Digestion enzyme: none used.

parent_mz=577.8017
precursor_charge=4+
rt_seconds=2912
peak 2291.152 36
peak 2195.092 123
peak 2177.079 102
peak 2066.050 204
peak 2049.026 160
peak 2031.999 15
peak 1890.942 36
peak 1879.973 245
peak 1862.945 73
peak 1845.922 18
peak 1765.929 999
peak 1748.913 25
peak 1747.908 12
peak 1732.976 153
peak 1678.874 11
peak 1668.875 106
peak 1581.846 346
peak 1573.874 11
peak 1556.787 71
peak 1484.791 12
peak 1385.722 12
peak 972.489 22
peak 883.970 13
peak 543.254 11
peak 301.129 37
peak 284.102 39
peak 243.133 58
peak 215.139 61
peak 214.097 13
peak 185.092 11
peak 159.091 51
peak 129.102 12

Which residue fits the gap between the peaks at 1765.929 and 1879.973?
With a residue mass of 114.043, asparagine (N) matches the gap of 114.044.

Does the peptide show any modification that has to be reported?
None to report.

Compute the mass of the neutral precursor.
The expression (m/z − 1.00728) × 4 evaluates to 2307.178 Da.

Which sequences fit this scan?
IEWNPSPVGRVTPKEWREQ
How sure: 99%

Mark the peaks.
972.489 (y7); 1385.722 (y11); 1484.791 (y12); 1581.846 (y13); 1668.875 (y14); 1765.929 (y15); 1879.973 (y16); 2066.050 (y17); 2195.092 (y18); 243.133 (b2); 543.254 (b4); 1747.908 (y15-H2O); 1748.913 (y15-NH3); 1862.945 (y16-NH3); 2049.026 (y17-NH3); 2177.079 (y18-H2O); 215.139 (a2); 185.092 (internal PS); 301.129 (internal WN); 159.091 (Imm-W)